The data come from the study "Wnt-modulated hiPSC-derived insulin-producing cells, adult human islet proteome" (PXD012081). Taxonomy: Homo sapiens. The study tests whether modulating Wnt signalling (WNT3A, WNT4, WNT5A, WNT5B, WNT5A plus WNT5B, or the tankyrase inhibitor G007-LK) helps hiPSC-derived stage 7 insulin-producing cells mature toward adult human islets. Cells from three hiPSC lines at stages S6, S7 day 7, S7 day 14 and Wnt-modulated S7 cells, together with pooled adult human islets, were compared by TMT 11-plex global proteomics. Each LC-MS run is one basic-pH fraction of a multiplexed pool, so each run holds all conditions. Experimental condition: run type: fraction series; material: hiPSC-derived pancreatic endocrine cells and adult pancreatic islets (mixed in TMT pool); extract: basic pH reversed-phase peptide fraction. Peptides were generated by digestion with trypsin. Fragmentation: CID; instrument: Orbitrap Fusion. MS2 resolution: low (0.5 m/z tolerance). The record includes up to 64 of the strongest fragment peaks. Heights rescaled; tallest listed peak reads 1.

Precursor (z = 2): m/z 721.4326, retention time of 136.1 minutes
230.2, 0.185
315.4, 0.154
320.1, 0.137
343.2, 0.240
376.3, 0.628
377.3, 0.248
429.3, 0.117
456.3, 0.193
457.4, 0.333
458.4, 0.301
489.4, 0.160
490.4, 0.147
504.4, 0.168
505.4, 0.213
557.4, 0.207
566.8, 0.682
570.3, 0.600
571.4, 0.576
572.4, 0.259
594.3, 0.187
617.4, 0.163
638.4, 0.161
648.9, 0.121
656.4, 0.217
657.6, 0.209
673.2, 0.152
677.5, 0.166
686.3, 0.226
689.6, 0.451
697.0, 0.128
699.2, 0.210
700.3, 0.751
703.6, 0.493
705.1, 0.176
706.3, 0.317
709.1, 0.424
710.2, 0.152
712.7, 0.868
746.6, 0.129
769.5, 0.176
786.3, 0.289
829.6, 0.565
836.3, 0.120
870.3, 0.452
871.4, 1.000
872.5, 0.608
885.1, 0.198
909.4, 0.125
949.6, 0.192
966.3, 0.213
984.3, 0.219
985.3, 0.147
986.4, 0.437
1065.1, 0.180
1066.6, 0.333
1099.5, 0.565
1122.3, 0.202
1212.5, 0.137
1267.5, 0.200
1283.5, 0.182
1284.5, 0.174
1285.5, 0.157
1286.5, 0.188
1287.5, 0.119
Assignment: (tmt)-IITVLTNPADR
Probability: 99%
Alternatives: n/a
Share of listed intensity explained: 23%; Bonds covered: 7 of 10; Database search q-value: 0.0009; Order not fixed by the main ion series: N7-D10
Fragment assignments: 315.4: a(1)+ | 343.2: b(1)+ | 456.3: b(2)+ | 557.4: b(3)+ | 638.4: b(4)-H2O+ | 656.4: b(4)+ | 673.2: y(6)+ | 712.7: prec-H2O++ | 769.5: b(5)+ | 786.3: y(7)+ | 870.3: b(6)+ | 986.4: y(9)+ | 1099.5: y(10)+ | 1267.5: b(10)+